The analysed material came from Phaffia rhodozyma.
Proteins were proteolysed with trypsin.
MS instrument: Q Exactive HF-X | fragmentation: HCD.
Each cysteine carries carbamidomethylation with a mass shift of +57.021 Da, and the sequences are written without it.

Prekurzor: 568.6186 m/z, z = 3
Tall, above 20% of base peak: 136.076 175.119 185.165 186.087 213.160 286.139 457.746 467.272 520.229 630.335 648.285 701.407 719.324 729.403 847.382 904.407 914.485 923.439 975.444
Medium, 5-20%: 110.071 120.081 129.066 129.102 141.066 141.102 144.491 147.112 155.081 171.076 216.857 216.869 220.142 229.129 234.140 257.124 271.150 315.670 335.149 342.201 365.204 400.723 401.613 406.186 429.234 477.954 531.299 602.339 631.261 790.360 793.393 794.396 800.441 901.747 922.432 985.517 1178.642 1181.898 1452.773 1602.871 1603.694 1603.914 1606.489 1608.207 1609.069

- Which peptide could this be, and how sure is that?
  RNPVYVAGGAAQNACR
Match confidence: confident, 99%

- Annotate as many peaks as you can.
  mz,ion
175.119,y1
335.149,y2
406.186,y3
520.229,y4
648.285,y5
719.324,y6
790.360,y7
847.382,y8
904.407,y9
975.444,y10
271.150,b2
467.272,b4
234.140,b4^2
630.335,b5
315.670,b5^2
729.403,b6
365.204,b6^2
800.441,b7
400.723,b7^2
429.234,b8^2
914.485,b9
457.746,b9^2
985.517,b10
631.261,y5-NH3
602.339,a5
701.407,a6
129.066,int(AG)
186.087,int(NA)
257.124,int(AGGA)
136.076,Y immonium

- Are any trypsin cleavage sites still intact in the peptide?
  Count: 1. Location: after R1.

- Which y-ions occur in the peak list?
  y1, y2, y3, y4, y5, y6, y7, y8, y9 and y10.